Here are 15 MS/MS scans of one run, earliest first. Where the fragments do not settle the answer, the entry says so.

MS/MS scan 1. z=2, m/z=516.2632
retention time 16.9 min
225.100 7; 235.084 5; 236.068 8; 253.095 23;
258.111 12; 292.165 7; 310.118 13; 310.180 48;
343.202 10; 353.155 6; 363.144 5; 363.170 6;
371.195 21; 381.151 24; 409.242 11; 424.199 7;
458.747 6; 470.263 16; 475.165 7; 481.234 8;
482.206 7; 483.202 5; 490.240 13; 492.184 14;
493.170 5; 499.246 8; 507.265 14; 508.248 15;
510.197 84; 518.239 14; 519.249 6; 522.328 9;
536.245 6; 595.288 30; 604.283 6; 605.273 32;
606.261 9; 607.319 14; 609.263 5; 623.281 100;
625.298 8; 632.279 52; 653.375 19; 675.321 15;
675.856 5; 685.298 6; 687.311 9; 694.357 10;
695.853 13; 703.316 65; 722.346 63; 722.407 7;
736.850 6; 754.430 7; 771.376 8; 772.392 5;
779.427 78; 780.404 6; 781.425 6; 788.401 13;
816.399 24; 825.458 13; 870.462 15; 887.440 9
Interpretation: DHGAEIVYK
Reliability: high, 99%
Runners-up: none close
Precursor mass error: +3.4 ppm
Bonds covered: 7 of 8
Protein: Microtubule-associated protein tau (MAPT, P10636)
Termini: one end was not made by the enzyme
Order not fixed by the main ion series: Y8-K9
Labelled peaks:
623.281	b6
510.197	b5
779.427	y7
722.346	b7
310.180	y2
605.273	b6-H2O
381.151	b4
253.095	b2
371.195	int. GAEI
492.184	b5-H2O
507.265	precursor-H2O(2+)
310.118	b3
258.111	int. GAE
409.242	y3
522.328	y4
722.407	y6
225.100	a2
292.165	y2-H2O
458.747	y8(2+)
353.155	a4
363.144	b4-H2O
235.084	b2-H2O

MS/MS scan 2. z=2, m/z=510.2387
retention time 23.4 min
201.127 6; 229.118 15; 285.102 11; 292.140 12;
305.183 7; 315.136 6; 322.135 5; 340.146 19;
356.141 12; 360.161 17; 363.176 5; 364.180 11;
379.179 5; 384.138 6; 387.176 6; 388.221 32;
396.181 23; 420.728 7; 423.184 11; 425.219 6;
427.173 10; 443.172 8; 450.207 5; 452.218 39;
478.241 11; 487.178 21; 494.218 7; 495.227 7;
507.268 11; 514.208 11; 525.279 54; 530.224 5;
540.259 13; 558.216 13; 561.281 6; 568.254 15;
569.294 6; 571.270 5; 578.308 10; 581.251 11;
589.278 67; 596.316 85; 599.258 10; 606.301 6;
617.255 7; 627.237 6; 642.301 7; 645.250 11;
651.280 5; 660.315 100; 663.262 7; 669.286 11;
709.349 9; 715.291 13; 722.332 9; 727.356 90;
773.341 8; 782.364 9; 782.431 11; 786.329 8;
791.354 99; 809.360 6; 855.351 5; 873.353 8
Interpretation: DLMAHM[+15.9949]ASK
Reliability: high, 99%
Runners-up: none close
Precursor mass error: +5.2 ppm
Bonds covered: 7 of 8
Protein: Glyceraldehyde-3-phosphate dehydrogenase (GAPDH, P04406)
Termini: one end was not made by the enzyme
Order not fixed by the main ion series: D1-L2
Labelled peaks:
660.315	y6
791.354	y7
727.356	y7-CH4SO
596.316	y6-CH4SO
589.278	y5
525.279	y5-CH4SO
452.218	y4
388.221	y4-CH4SO
396.181	y7(2+)
487.178	int. MAHM[+15.9949]
340.146	int. MAH
360.161	b3
229.118	b2
568.254	b5
715.291	b6
540.259	a5
356.141	int. AHM[+15.9949]
285.102	int. HM[+15.9949]
364.180	y7-CH4SO(2+)
478.241	precursor-CH4SO(2+)
427.173	int. AHM[+15.9949]A
722.332	b7-CH4SO
773.341	y7-H2O
873.353	b8
786.329	b7
443.172	int. HM[+15.9949]AS
305.183	y3
642.301	y6-H2O
387.176	y7-H2O(2+)
201.127	a2
809.360	b8-CH4SO
571.270	y5-H2O
855.351	b8-H2O

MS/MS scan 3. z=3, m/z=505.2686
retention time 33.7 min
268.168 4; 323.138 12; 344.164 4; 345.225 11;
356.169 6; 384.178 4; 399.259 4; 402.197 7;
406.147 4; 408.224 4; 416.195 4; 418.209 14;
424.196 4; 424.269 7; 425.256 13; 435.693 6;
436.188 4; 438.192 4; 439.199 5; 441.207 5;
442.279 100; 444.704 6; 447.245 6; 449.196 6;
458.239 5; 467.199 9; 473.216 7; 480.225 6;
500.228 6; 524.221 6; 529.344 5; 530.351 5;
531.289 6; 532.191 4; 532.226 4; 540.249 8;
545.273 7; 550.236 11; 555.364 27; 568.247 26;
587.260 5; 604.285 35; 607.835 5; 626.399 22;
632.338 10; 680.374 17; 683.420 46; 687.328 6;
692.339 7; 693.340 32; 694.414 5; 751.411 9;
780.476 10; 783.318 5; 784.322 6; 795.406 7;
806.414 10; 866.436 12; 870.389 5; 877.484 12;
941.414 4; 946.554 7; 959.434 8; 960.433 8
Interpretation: GSHGQTPS[-18.0106]PGALPLGR
Reliability: low, 60%
Runners-up: GSHGQT[-18.0106]PSPGALPLGR - very low, 20%; something unlisted - very low, 20%
Localization is not certain.
Labelled peaks, taking the likeliest candidate:
442.279	y4
683.420	y7
555.364	y5
568.247	b6
626.399	y6
425.256	y9(2+)
550.236	b6-H2O
345.225	y3
780.476	y8
467.199	b5
960.433	b11 isotope
959.434	b11
946.554	y10
424.269	y4-H2O
480.225	b11(2+)
444.704	b10(2+)
435.693	b10-H2O(2+)
449.196	b5-H2O
607.835	y13-H2O(2+)
870.389	b10-H2O
424.196	int. HGQT
941.414	b11-H2O
436.188	b10-NH3(2+)
416.195	b9(2+)
268.168	int. PLG

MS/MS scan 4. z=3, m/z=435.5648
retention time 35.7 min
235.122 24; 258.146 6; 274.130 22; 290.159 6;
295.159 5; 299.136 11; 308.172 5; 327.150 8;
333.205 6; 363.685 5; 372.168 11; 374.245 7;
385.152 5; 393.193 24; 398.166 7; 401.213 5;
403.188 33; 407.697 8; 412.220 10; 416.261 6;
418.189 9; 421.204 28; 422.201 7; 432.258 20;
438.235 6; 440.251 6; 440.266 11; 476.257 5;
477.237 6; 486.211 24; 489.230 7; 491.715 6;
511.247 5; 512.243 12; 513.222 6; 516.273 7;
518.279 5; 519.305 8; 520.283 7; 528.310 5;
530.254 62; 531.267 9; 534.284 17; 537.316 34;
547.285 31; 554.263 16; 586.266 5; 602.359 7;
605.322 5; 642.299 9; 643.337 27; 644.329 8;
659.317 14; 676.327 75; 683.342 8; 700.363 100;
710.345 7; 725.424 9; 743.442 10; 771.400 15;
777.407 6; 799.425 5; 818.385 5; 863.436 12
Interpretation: HPWIAGDT[-18.0106]ALNK
Reliability: medium, 70%
Runners-up: HPWIAGD[-18.0106]TALNK - very low, 15%; something unlisted - very low, 15%
Localization is not certain.
Protein: Calcium/calmodulin-dependent protein kinase type 1D (CAMK1D, Q8IU85)
Labelled peaks, taking the likeliest candidate:
700.363	y7
403.188	b3-H2O
421.204	b3
643.337	y6
235.122	b2
534.284	b4
771.400	y8
683.342	y7-NH3
644.329	b6-H2O
516.273	b4-H2O
374.245	y3
605.322	b5
528.310	y5

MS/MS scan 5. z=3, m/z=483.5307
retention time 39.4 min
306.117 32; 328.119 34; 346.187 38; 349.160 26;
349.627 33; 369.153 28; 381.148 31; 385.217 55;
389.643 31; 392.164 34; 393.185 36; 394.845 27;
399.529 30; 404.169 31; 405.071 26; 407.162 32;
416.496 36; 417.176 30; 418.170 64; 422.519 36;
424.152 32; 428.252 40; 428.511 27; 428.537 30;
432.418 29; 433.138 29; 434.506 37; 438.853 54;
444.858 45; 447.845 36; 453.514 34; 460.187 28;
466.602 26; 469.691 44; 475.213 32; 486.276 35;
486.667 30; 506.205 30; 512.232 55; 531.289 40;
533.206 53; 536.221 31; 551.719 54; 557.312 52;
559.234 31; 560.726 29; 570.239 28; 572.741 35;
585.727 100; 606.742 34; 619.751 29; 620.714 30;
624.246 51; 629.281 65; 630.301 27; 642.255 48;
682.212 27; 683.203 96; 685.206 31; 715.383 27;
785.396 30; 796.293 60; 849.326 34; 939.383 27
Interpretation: unassigned

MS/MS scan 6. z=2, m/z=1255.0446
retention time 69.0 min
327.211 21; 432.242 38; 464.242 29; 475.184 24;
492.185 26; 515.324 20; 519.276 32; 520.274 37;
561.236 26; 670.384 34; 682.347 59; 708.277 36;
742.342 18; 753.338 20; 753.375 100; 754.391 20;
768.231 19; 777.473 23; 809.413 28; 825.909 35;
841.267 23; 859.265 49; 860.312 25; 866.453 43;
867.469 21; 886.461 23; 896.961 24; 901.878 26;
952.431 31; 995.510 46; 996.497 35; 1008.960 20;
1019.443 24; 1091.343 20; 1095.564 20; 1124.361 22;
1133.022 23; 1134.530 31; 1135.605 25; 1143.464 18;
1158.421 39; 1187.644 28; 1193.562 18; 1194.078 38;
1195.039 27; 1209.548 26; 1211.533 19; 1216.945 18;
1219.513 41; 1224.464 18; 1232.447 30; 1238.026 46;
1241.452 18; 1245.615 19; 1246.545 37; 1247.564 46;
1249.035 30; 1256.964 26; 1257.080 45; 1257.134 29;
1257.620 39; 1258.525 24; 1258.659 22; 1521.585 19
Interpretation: DEFTNTC[+47.9847]PSDKEVEIAYSDVAK
Reliability: low, 40%
Runners-up: something unlisted - low, 60%
Labelled peaks:
753.375	y7
682.347	y6
859.265	b7
995.510	y9
866.453	y8
432.242	y4
1246.545	precursor-NH3(2+)
708.277	b6
825.909	y15(2+)
519.276	y5
475.184	b4-H2O
841.267	b7-H2O
1133.022	y20(2+)
1008.960	y18(2+)

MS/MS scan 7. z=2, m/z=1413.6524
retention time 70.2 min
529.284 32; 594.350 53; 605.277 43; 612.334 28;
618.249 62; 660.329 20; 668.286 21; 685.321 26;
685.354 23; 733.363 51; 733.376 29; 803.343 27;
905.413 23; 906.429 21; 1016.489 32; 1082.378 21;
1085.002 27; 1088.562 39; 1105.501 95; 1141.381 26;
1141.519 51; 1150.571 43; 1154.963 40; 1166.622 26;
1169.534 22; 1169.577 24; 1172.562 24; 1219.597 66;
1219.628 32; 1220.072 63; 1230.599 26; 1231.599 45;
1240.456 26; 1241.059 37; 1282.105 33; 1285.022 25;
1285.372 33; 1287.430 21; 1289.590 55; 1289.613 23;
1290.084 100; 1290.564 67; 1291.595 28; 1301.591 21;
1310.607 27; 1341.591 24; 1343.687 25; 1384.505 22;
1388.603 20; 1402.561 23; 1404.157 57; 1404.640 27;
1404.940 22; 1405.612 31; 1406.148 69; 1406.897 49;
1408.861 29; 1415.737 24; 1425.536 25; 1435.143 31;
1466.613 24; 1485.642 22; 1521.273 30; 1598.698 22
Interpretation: TFPTVNPSTGEVIC[+47.9847]QVAEGDKEDVDK
Reliability: low, 40%
Runners-up: something unlisted - low, 60%
Labelled peaks:
1290.084	y24(2+) isotope
1105.501	y10
1289.590	y24(2+)
605.277	y5
1241.059	y23(2+)
733.376	y6
1404.640	precursor-H2O(2+)
1230.599	b12
1343.687	b13
1466.613	y13-NH3
905.413	y8
660.329	b6

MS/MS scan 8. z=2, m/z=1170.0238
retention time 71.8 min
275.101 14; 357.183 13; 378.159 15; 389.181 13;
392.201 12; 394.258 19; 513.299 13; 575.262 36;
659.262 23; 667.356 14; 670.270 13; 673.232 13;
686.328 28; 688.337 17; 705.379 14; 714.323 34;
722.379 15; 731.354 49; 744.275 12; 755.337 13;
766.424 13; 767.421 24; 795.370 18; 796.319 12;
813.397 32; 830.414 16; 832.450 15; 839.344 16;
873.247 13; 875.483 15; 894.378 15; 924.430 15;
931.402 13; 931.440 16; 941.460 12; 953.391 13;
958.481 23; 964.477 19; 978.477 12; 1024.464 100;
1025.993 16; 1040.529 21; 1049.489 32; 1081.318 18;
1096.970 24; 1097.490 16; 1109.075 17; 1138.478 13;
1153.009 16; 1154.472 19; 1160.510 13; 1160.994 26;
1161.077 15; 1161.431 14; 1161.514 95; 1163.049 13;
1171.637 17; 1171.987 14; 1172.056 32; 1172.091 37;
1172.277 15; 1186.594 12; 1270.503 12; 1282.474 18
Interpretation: unidentified

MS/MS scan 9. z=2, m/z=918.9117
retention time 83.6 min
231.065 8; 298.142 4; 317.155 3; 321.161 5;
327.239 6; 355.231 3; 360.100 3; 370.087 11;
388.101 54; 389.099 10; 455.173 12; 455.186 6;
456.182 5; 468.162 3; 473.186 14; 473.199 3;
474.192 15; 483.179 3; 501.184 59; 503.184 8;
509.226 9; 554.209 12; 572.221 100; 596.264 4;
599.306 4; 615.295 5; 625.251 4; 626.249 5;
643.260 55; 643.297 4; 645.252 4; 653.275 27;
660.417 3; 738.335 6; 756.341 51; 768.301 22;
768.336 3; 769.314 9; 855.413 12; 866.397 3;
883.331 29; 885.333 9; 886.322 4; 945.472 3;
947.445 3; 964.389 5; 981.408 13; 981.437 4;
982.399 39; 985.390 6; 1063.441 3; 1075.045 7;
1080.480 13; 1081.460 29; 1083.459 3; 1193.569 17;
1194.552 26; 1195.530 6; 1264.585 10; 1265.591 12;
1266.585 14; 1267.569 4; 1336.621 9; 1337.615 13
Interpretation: none found

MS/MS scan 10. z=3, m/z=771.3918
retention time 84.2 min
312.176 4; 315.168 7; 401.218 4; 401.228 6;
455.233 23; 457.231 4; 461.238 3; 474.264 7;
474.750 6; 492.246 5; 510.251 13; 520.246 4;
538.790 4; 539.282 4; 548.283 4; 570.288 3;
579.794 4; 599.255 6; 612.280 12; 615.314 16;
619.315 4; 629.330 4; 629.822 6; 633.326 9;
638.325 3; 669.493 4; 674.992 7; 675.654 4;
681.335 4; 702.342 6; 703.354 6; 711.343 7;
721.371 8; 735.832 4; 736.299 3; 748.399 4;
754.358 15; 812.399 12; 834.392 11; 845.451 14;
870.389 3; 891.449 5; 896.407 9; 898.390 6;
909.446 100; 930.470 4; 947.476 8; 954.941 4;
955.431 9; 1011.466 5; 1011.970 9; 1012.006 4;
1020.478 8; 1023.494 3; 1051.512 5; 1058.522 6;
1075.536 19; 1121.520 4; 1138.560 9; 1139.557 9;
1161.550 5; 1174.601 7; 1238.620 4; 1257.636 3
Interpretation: LDFGSLSNLQVTQPTVGM[+15.9949]NFK
Reliability: high, 99%
Runners-up: none close
Precursor mass error: +0.8 ppm
Bonds covered: 10 of 20
Protein: Small ribosomal subunit protein eS17 (RPS17, P08708)
Termini: one end was not made by the enzyme
Order not fixed by the main ion series: L1-S5, S7-N8, T12-Q13, G17-K21
Labelled peaks:
909.446	y8
455.233	y8(2+)
1075.536	b10
615.314	b6-H2O
845.451	y8-CH4SO
510.251	y9-H2O(2+)
612.280	y5
812.399	y7
834.392	b8
1139.557	y10 isotope
633.326	b6
1138.560	y10
1020.478	y9-NH3
947.476	b9
711.343	y6
1174.601	b11
315.168	int. LSN
1058.522	b10-NH3
702.342	b7-H2O
492.246	a5
891.449	y8-H2O
930.470	b9-NH3
619.315	y11(2+)
1121.520	y10-NH3
748.399	y7-CH4SO
548.283	y5-CH4SO
520.246	b5
1257.636	b12-H2O

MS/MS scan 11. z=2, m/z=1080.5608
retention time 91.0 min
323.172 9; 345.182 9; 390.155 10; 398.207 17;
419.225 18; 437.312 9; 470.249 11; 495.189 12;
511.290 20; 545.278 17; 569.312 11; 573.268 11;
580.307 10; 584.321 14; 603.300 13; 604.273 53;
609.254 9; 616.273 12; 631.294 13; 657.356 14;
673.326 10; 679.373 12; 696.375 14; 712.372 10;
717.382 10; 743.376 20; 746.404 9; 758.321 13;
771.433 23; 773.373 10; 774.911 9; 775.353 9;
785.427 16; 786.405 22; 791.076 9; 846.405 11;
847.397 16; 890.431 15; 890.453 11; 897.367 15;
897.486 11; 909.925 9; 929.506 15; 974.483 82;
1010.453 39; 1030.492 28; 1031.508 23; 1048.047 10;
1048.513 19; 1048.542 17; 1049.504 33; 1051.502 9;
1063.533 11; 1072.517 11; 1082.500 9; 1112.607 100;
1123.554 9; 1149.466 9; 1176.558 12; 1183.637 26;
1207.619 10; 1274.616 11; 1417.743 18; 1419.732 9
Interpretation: IN[+0.9840]C[+71.0371]VAAVFSAPPFPAAIGSQK
Reliability: fairly high, 85%
Runners-up: something unlisted - very low, 15%
Precursor mass error: -0.7 ppm
Bonds covered: 7 of 20
Protein: PH and SEC7 domain-containing protein 3 (PSD3, Q9NYI0)
Order not fixed by the main ion series: I1-A5, A6-V7, P11-F13, P14-I17, G18-K21
Labelled peaks:
1112.607	y11
1030.492	b10-H2O
1183.637	y12
771.433	y8
743.376	b7
1048.513	b10
1417.743	y14
419.225	y4
785.427	y16-H2O(2+)
657.356	y7-NH3
890.453	b8
573.268	b5

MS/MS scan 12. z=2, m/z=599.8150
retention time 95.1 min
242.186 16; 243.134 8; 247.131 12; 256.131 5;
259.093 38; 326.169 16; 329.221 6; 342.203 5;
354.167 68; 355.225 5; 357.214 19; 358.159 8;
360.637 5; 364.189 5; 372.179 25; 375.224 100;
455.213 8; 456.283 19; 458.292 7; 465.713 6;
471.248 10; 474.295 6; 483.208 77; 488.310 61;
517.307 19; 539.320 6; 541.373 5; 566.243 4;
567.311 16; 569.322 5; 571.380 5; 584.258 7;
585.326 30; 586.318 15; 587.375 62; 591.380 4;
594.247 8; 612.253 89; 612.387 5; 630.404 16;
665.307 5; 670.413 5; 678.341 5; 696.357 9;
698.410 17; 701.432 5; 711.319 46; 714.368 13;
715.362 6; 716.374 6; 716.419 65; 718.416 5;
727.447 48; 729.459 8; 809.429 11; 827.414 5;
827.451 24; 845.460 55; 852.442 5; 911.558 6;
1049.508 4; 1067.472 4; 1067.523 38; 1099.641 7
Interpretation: [-18.0106]-EELEEVIKDI
Reliability: medium, 70%
Runners-up: something unlisted - very low, 30%
Labelled peaks:
375.224	y3
612.253	b5
483.208	b4
354.167	b3
716.419	y6
587.375	y5
488.310	y4
845.460	y7
711.319	b6
1067.523	b9
259.093	int. EE
372.179	int. ELE
827.451	y7-H2O
456.283	int. VIKD
357.214	y3-H2O
698.410	y6-H2O
326.169	a3
242.186	int. IK
247.131	y2
471.248	int. LEEV
594.247	b5-H2O
455.213	a4
358.159	int. EEV
243.134	int. EL
584.258	a5
342.203	int. EVI
1049.508	b9-H2O

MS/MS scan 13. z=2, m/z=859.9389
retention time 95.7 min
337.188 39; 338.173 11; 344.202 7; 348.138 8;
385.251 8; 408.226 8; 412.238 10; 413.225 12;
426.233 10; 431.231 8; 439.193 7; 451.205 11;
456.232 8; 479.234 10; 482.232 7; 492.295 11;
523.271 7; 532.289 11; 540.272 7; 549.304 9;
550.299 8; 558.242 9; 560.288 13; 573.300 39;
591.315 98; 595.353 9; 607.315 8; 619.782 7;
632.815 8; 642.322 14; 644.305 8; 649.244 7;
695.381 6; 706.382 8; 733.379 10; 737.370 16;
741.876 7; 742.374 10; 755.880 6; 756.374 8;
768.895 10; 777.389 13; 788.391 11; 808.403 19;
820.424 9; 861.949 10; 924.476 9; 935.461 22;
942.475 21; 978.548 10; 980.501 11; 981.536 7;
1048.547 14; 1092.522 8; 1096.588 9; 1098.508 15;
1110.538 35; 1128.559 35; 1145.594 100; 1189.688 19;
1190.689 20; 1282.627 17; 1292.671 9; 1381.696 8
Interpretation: LLGTPTEETWPGVTAF
Reliability: fairly high, 90%
Runners-up: none close
Precursor mass error: +4.0 ppm
Bonds covered: 5 of 15
Protein: Cyclin-dependent kinase 18 (CDK18, Q07002)
Termini: one end was not made by the enzyme
Order not fixed by the main ion series: L1-T4, P5-T9, P11-G12, T14-F16
Labelled peaks:
591.315	y6
573.300	y6-H2O
1110.538	b10-H2O
1128.559	b10
942.475	b9
1282.627	b12
777.389	y7
338.173	y3
426.233	int. PGVTA
924.476	b9-H2O
558.242	int. PTEET
1381.696	b13
385.251	b4

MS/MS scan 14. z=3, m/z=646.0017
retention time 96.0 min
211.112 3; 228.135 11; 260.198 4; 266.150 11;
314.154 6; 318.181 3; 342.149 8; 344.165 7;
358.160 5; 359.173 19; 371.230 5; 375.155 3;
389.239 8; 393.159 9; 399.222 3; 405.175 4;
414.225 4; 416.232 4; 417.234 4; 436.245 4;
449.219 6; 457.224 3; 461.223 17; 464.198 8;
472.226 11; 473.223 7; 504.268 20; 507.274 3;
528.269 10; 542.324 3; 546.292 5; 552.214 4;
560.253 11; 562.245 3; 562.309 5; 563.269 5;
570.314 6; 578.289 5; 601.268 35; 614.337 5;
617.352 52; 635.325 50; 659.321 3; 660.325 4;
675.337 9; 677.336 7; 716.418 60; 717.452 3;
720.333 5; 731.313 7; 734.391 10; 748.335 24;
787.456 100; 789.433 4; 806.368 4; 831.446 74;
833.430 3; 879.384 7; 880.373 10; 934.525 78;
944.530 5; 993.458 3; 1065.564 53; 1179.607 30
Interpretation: [+27.9949]-LAMQEFMILPVGAANFR
Reliability: fairly high, 90%
Runners-up: none close
Precursor mass error: +4.4 ppm
Bonds covered: 10 of 16
Protein: Alpha-enolase (ENO1, P06733)
Order not fixed by the main ion series: L1-M3, G12-A13, A14-R17
Labelled peaks:
831.446	y8
635.325	y6
601.268	b5
748.335	b6
228.135	int. VGA
472.226	b4
734.391	y7
731.313	b6-NH3
344.165	b3
879.384	b7
944.530	y9
405.175	int. QEF
416.232	y8(2+)
507.274	y4

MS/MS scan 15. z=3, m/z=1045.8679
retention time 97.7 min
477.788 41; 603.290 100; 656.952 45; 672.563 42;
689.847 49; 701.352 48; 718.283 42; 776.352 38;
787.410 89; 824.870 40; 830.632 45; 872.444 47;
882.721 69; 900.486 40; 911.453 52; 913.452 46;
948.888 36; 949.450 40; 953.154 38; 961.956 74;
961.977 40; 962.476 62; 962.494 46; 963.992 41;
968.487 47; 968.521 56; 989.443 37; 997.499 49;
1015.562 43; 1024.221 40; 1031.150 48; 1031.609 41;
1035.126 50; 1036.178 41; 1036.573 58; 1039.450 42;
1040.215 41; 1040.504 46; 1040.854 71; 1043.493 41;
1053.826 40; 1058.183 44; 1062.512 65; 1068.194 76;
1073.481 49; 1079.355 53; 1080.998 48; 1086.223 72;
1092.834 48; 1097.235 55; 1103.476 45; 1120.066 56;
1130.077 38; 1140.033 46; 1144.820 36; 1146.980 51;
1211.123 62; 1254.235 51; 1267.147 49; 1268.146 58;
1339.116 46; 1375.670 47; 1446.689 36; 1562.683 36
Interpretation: M[+15.9949]GVEAVIALLEATPDTPAC[+71.0371]VVSLN[+0.9840]GNHAVR
Reliability: low, 45%
Runners-up: M[+15.9949]GVEAVIALLEATPDTPAC[+71.0371]VVSLNGN[+0.9840]HAVR - very low, 10%; something unlisted - low, 45%
Localization is not certain.
Labelled peaks, taking the likeliest candidate:
603.290	b6
787.410	b8
962.476	y18(2+) isotope
911.453	y17(2+)
997.499	y19(2+)
1267.147	y24(2+)
968.487	y9
961.977	y18(2+)
900.486	b9

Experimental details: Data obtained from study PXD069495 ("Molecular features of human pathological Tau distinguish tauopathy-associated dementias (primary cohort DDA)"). This one is from Homo sapiens. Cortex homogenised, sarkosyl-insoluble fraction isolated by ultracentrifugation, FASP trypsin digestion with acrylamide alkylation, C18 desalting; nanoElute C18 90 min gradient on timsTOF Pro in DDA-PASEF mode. The sample: material: cerebral cortex; clinical group: chronic traumatic encephalopathy; extract: sarkosyl-insoluble fraction. Digestion was done with trypsin. Source instrument: timsTOF Pro.